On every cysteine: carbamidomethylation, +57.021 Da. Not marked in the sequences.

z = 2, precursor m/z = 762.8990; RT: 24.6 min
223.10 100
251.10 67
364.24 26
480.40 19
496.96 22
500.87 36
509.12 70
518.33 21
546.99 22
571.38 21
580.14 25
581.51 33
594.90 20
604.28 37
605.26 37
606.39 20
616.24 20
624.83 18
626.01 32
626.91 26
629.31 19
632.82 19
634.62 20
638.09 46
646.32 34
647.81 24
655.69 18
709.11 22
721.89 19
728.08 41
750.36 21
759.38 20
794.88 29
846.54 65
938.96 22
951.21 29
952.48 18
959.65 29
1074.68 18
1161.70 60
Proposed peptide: SYISDISIKNEQK
ID confidence: 0.99
Modifications: none | Formula: C66H109N17O24 | Explained intensity: 46%
Peak identities:
a2 223.10
b2 251.10
b3 364.24
y8^2 480.40
y4 518.33
y10^2 581.51
b11^2 626.01
y11^2 638.09
y5 646.32
y6 759.38
y7 846.54
y8 959.65
y9 1074.68
y10 1161.70

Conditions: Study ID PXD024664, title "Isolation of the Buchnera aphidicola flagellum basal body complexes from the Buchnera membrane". The analysed material came from Buchnera aphidicola str. APS (Acyrthosiphon pisum). Buchnera cells isolated from pea aphids, lysed (lysozyme, EDTA, Triton, DNase), pH 10, 5000g spins, 30,000g pellet in TET buffer; SDS-PAGE bands excised; C18 nanoLC-MS/MS on Orbitrap Fusion, HCD; SEQUEST/Proteome Discoverer. Peptides were produced with trypsin as the protease. Acquired on Orbitrap Fusion. Fragment tolerance: 0.5 m/z.